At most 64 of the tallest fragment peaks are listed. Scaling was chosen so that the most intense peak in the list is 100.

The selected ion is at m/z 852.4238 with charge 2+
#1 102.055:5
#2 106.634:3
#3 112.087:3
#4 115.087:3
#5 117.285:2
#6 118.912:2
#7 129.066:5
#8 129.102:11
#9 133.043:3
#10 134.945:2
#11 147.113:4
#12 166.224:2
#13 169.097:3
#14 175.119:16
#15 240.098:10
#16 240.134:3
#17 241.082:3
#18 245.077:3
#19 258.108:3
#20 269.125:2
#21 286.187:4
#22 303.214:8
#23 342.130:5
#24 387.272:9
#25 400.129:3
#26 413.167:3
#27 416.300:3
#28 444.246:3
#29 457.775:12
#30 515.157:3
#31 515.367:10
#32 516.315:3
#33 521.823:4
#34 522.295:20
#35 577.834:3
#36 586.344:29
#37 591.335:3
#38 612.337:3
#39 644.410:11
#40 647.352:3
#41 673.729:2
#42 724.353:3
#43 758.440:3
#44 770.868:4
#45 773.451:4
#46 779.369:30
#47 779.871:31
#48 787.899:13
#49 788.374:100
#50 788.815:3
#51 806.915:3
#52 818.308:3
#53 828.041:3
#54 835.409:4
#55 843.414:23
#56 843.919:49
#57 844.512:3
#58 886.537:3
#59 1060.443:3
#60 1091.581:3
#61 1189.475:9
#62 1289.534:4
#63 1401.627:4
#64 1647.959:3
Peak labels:
mz,ion
147.113,y1
303.214,y2
416.300,y3
515.367,y4
644.410,y5
773.451,y6
886.537,y7
521.823,y8++
586.344,y9++
787.899,y12++
258.108,b2
818.308,b6
1060.443,b8
1189.475,b9
1401.627,b11
779.369,b12++
129.102,y1-H2O
286.187,y2-NH3
577.834,y9-NH3++
240.098,b2-H2O
241.082,b2-NH3
400.129,b3-H2O
515.157,b4-H2O
102.055,a1
843.414,precursor-H2O++
245.077,internal DE
112.087,immonium R-NH3
133.043,immonium C(cam)
779.871,b12++ isotope
Peptide call: EQC[Carbamidomethyl]DERIEEVIRK
Certainty: 0.99
Not ruled out: nothing close
Modifications: carbamidomethylation on C3
Molecular formula: C69H118N22O26S
Theoretical neutral mass: 1702.8308 Da
Precursor mass error: +1.3 ppm
Explained intensity: 46%
Bonds covered: 11 of 12
Protein match: Golgi membrane protein 1 (Golm1, Q91XA2)
Neutral mass: 1702.833 Da
Order not shown by the fragments: C3-D4

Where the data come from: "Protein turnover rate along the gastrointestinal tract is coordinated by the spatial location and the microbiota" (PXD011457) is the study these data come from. The biological material was derived from Mus musculus. Conditions of this sample: fraction: SAX fraction pH 11. Protease for the digest: trypsin. How were the ions fragmented? By HCD.